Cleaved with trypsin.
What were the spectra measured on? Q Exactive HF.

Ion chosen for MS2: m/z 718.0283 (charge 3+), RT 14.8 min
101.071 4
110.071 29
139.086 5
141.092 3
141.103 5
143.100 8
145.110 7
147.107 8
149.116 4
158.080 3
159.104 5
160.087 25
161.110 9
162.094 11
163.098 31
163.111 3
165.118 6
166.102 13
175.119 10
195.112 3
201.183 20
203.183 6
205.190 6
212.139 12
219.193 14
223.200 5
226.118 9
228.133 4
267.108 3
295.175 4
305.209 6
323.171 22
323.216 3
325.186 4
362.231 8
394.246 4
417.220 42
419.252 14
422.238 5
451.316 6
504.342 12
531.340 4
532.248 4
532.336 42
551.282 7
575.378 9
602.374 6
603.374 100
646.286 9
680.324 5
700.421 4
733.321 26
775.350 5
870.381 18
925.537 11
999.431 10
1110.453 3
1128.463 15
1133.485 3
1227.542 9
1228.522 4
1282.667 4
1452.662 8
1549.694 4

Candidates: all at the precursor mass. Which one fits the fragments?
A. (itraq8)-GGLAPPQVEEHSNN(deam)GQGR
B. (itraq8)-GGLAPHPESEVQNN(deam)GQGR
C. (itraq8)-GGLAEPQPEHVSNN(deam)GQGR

A, i.e. (itraq8)-GGLAPPQVEEHSNN(deam)GQGR.

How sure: very strong, 99%
Labelled peaks: 175.119 (y(1)), 417.220 (y(4)), 532.248 (y(5)), 646.286 (y(6)), 733.321 (y(7)), 870.381 (y(8)), 999.431 (y(9)), 1128.463 (y(10)), 1227.542 (y(11)), 1452.662 (y(13)), 1549.694 (y(14)), 775.350 (y(14)++), 362.231 (b(1)), 419.252 (b(2)), 532.336 (b(3)), 603.374 (b(4)), 700.421 (b(5)), 925.537 (b(7)), 1110.453 (y(10)-H2O), 504.342 (a(3)), 575.378 (a(4)), 195.112 (int(PP)), 226.118 (int(PQ)), 228.133 (int(QV)), 267.108 (int(EH)), 323.171 (int(PPQ)), 325.186 (int(PQV)), 422.238 (int(PPQV)), 551.282 (int(PPQVE)), 680.324 (int(PPQVEE)), 101.071 (immonium Q), 110.071 (immonium H), 305.209 (cleaved tag)